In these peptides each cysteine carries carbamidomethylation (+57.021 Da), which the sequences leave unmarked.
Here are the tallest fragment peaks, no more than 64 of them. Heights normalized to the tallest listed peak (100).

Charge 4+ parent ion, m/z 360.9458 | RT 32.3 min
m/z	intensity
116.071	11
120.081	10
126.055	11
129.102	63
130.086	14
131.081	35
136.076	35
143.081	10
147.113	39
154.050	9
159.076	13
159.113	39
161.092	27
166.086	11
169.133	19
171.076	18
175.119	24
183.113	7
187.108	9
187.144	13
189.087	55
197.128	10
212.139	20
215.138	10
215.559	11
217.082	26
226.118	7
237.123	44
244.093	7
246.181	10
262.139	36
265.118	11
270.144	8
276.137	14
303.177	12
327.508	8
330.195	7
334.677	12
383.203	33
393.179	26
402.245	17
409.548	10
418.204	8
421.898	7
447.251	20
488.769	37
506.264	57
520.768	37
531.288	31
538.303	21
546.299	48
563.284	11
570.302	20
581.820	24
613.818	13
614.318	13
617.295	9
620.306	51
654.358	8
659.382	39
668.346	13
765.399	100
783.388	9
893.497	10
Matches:
- LTSVM(ox)KPHEVQR | 99%
Mods: oxidation on M5 | Formula: C61H105N19O19S | Explained intensity: 34% | Bonds covered: 10 of 11 | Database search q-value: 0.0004 | Precursor neutral mass: 1439.754 Da
Peak identities:
116.071	11	?
120.081	10	?
126.055	11	?
129.102	63	?
130.086	14	?
131.081	35	?
136.076	35	?
143.081	10	?
147.113	39	?
154.050	9	?
159.076	13	?
159.113	39	?
161.092	27	?
166.086	11	?
169.133	19	?
171.076	18	?
175.119	24	y1
183.113	7	?
187.108	9	?
187.144	13	a2
189.087	55	?
197.128	10	b2-H2O
212.139	20	?
215.138	10	b2
215.559	11	?
217.082	26	?
226.118	7	?
237.123	44	?
244.093	7	?
246.181	10	?
262.139	36	?
265.118	11	?
270.144	8	?
276.137	14	?
303.177	12	y2
327.508	8	?
330.195	7	?
334.677	12	y5++
383.203	33	y6++
393.179	26	?
402.245	17	y3
409.548	10	y10+++
418.204	8	?
421.898	7	?
447.251	20	y7++
488.769	37	y8-CH4SO++
506.264	57	?
520.768	37	y8++
531.288	31	y4
538.303	21	y9-CH4SO++
546.299	48	?
563.284	11	?
570.302	20	y9++
581.820	24	y10-CH4SO++
613.818	13	y10++
614.318	13	y10++ isotope
617.295	9	?
620.306	51	?
654.358	8	?
659.382	39	?
668.346	13	y5
765.399	100	y6
783.388	9	?
893.497	10	y7

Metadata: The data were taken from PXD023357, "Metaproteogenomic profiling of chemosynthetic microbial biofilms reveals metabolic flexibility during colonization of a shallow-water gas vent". Conditions of this sample: organism: microbial mat metagenome (Epsilon- and Gammaproteobacteria); material: filamentous microbial biofilm; setting: shallow-water marine gas vent, about 3 m depth; extract: total protein, Laemmli buffer and urea, in-gel trypsin digest; method: label-free nanoLC-MS/MS, C18, Q Exactive HF, data-dependent acquisition. Digestion enzyme: trypsin.